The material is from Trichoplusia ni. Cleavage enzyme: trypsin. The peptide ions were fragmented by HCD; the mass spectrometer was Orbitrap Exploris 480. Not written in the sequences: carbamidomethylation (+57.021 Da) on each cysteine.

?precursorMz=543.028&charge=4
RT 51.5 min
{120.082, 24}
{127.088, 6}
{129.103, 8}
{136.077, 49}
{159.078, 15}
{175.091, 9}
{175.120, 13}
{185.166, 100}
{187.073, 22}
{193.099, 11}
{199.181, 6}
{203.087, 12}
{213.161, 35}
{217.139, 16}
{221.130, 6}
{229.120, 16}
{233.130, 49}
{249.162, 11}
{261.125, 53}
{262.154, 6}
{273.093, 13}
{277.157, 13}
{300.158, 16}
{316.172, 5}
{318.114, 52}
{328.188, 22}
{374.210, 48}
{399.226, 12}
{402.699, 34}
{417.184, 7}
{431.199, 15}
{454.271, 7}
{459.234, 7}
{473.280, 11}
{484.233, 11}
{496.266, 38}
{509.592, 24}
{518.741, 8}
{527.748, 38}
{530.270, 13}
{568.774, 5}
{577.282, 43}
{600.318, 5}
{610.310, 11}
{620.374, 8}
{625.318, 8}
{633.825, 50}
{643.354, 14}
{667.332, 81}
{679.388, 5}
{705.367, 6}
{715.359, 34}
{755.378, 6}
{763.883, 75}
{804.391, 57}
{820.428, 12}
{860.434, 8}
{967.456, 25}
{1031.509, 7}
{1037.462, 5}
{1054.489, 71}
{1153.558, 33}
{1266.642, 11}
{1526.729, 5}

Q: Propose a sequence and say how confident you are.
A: VLDAMLPYLVSYHGNPHSR (99%)

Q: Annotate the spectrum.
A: 136.077 [imm. Y], 159.078 [internal DA-CO], 175.091 [internal AM-CO], 175.120 [y1], 185.166 [a2], 187.073 [internal DA], 203.087 [internal AM], 213.161 [b2], 229.120 [internal LD], 233.130 [internal PY-CO], 249.162 [internal YL-CO], 261.125 [internal PY], 262.154 [y2], 277.157 [internal YL], 300.158 [internal LDA], 316.172 [internal AML], 318.114 [internal DAM], 328.188 [b3], 374.210 [internal LPY], 399.226 [b4], 402.699 [y7++], 431.199 [internal LDAM], 473.280 [internal PYLV], 484.233 [y8++], 496.266 [y4], 509.592 [y13+++], 518.741 [y9-H2O++], 527.748 [y9++], 530.270 [b5], 568.774 [y10-NH3++], 577.282 [y10++], 610.310 [y5], 625.318 [y11-NH3++], 633.825 [y11++], 643.354 [b6], 667.332 [y6], 715.359 [y12++], 763.883 [y13++], 804.391 [y7], 820.428 [y14++], 967.456 [y8], 1037.462 [y9-NH3], 1054.489 [y9], 1153.558 [y10], 1266.642 [y11]